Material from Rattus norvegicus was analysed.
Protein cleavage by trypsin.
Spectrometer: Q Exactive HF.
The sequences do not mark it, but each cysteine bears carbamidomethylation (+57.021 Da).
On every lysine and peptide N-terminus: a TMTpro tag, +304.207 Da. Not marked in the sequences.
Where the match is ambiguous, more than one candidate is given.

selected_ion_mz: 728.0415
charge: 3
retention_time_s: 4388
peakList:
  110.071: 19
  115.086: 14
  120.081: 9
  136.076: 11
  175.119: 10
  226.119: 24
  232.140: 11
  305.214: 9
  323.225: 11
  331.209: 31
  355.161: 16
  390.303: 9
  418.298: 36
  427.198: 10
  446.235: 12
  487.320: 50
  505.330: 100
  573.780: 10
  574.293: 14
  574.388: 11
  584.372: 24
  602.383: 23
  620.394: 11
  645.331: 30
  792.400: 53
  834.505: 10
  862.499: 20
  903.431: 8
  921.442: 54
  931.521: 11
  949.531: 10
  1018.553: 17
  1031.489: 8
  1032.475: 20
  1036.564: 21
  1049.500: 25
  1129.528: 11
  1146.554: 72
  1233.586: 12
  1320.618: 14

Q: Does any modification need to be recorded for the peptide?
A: No, nothing to report.

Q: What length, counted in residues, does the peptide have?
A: The peptide has 17 residues.

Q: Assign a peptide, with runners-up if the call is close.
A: LSPPYSSPQEFAQDVGR
Probability: 99%

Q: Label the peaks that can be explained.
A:
- b(2), 505.330
- y(10), 1146.554
- y(8), 921.442
- y(7), 792.400
- b(2)-H2O, 487.320
- b(1), 418.298
- y(3), 331.209
- y(6), 645.331
- y(9), 1049.500
- int. PQ, 226.119
- b(3)-H2O, 584.372
- b(3), 602.383
- b(7), 1036.564
- b(5), 862.499
- y(9)-NH3, 1032.475
- b(7)-H2O, 1018.553
- int. PQE, 355.161
- y(12), 1320.618
- y(5), 574.293
- y(4), 446.235
- y(11), 1233.586
- y(10)-NH3, 1129.528
- a(3), 574.388
- Imm-Y, 136.076
- y(2), 232.140
- b(6)-H2O, 931.521
- b(6), 949.531
- y(1), 175.119
- a(5), 834.505
- y(10)++, 573.780
- a(1), 390.303
- Imm-F, 120.081
- intact tag, 305.214
- y(8)-H2O, 903.431
- y(9)-H2O, 1031.489

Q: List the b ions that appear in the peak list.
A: b1, b2, b3, b5, b6 and b7.

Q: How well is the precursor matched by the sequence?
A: m/z (calc) = 728.0415; error = 0.0 ppm.

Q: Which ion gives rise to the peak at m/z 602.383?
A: The peak at m/z 602.383 is assigned to b(3), which represents the first 3 residues (LSP), charge 1+.